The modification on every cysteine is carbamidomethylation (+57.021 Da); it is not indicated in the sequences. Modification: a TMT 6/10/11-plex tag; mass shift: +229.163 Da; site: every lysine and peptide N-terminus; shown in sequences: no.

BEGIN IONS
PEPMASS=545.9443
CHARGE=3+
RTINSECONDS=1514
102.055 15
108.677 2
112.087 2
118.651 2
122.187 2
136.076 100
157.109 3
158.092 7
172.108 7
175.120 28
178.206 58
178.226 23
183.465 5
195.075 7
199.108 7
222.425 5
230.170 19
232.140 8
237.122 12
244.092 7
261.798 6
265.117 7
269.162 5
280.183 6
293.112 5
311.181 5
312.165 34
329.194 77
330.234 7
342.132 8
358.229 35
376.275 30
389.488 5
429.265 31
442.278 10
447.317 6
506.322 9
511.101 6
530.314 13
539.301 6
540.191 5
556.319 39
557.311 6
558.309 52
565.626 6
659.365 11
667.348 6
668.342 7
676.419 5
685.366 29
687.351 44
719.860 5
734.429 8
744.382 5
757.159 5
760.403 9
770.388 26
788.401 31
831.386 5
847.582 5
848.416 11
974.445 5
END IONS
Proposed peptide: QAEETYENIPGR
Conf.: firm
Mods: only the fixed ones
Matched intensity: 72%
Bonds covered: 11 of 11
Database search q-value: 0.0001
Taxon: Mus musculus
Precursor neutral mass: 1634.811 Da
Order taken from the database: none
Fragment matches: 136.08 = Imm-Y | 329.19 = y3 | 558.31 = b3 | 687.35 = b4 | 556.32 = y5 | 358.23 = b1 | 312.17 = y3-NH3 | 788.40 = b5 | 429.27 = b2 | 685.37 = y6 | 175.12 = y1 | 770.39 = b5-H2O | 230.17 = cleaved tag | 102.06 = Imm-E | 530.31 = a3 | 237.12 = int TY-CO | 848.42 = y7 | 442.28 = y4 | 760.40 = a5 | 232.14 = y2 | 330.23 = a1 | 158.09 = y1-NH3 | 265.12 = int TY | 668.34 = y6-NH3 | 244.09 = int EN | 539.30 = y5-NH3 | 667.35 = y6-H2O | 293.11 = int YE | 311.18 = y3-H2O | 157.11 = y1-H2O | 112.09 = Imm-R-NH3

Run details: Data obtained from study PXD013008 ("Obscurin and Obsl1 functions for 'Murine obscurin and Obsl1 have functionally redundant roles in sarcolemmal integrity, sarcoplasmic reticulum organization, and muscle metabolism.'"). The sample under study is from Mus musculus. The sample was digested using trypsin. MS2 spectra: HCD, acquired on LTQ Orbitrap Elite.